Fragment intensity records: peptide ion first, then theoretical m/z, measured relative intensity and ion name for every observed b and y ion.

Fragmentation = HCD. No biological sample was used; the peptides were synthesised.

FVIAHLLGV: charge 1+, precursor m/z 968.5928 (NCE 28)
- 247.144;5% "b2"
- 360.228;6% "b3"
- 401.276;1% "y4"
- 431.265;6% "b4"
- 538.335;26% "y5"
- 568.324;60% "b5"
- 609.372;11% "y6"
- 681.408;100% "b6"
- 722.456;7% "y7"
- 794.492;59% "b7"
- 851.514;18% "b8"

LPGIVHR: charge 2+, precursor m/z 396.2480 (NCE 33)
- 175.119;36% "y1"
- 211.144;3% "b2"
- 262.669;1% "y4 2+"
- 268.166;9% "b3"
- 291.180;3% "y5 2+"
- 312.178;13% "y2"
- 339.706;49% "y6 2+"
- 411.246;31% "y3"
- 524.330;17% "y4"
- 581.352;100% "y5"
- 678.405;34% "y6"

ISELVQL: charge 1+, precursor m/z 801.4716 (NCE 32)
- 201.123;12% "b2"
- 260.160;16% "y2"
- 330.166;100% "b3"
- 359.229;7% "y3"
- 443.250;43% "b4"
- 542.318;9% "b5"
- 670.377;3% "b6"

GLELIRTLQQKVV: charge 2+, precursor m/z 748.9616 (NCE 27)
- 171.113;4% "b2"
- 217.155;2% "y2"
- 300.155;8% "b3"
- 345.250;6% "y3"
- 413.239;6% "b4"
- 473.308;2% "y4"
- 640.888;12% "b11 2+"
- 682.425;6% "b6"
- 690.422;100% "b12 2+"
- 896.556;12% "b8"
- 971.600;2% "y8"
- 1024.615;17% "b9"
- 1084.684;2% "y9"
- 1152.674;21% "b10"
- 1280.769;4% "b11"

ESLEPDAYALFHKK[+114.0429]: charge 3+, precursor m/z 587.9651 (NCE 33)
- 217.082;11% "b2"
- 261.156;12% "y1"
- 330.166;4% "b3"
- 389.251;23% "y2"
- 429.253;4% "y6 2+"
- 510.785;6% "y7 2+"
- 526.310;32% "y3"
- 546.303;11% "y8 2+"
- 603.817;13% "y9 2+"
- 652.343;100% "y10 2+"
- 673.378;32% "y4"
- 716.865;4% "y11 2+"
- 786.462;29% "y5"
- 857.499;42% "y6"
- 1020.562;19% "y7"
- 1091.600;12% "y8"
- 1206.627;12% "y9"
- 1303.679;3% "y10"